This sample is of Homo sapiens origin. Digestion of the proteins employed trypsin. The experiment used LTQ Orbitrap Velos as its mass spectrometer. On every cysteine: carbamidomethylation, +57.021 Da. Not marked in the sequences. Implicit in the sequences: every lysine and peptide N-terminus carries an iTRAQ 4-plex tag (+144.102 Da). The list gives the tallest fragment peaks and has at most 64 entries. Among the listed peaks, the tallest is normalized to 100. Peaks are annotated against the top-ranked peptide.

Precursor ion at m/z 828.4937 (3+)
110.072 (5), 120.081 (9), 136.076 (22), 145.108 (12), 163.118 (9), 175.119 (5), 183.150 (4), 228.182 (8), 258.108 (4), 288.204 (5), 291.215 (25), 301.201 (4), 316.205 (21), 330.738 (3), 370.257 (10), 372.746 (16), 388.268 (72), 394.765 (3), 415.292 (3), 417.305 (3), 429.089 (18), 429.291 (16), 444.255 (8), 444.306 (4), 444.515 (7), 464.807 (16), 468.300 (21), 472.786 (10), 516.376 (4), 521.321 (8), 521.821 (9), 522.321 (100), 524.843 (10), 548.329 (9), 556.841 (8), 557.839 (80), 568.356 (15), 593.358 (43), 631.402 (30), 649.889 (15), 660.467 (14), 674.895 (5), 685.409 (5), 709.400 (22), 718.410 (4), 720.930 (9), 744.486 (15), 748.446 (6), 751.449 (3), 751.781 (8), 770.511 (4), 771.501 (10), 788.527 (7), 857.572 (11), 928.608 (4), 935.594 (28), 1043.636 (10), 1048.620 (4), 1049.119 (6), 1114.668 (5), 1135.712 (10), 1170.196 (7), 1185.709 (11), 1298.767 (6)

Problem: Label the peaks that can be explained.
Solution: 291.215: y1 +K; 388.268: y2 +P; 660.467: y3 +K; 330.738: y3(2+); 788.527: y4 +Q; 394.765: y4(2+); 935.594: y5 +F; 468.300: y5(2+); 524.843: y6(2+) +I; 1135.712: y7 +S; 568.356: y7(2+); 1298.767: y8 +Y; 649.889: y8(2+); 685.409: y9(2+) +A; 720.930: y10(2+) +A; 417.305: b1 +K; 516.376: b2 +V; 631.402: b3 +D; 316.205: b3(2+); 744.486: b4 +I; 372.746: b4(2+); 857.572: b5 +I; 429.291: b5(2+); 928.608: b6 +A; 464.807: b6(2+); 1043.636: b7 +D; 522.321: b7(2+); 1114.668: b8 +A; 557.839: b8(2+); 1185.709: b9 +A; 593.358: b9(2+); 674.895: b10(2+) +Y; 718.410: b11(2+) +S; 1048.620: b15(2+); 370.257: y2-18; 770.511: y4-18; 771.501: y4-17; 709.400: b11-18(2+); 258.108: internal-ADA; 548.329: internal-FQK; 120.081: F immonium; 136.076: Y immonium; 145.108: intact tag; 1049.119: b15(2+) iso1

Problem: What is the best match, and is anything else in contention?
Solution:
#1 KVDIIADAAYSIFQKPK [0.99]

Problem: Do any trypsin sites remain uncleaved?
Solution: Count: 1. Location: after K1.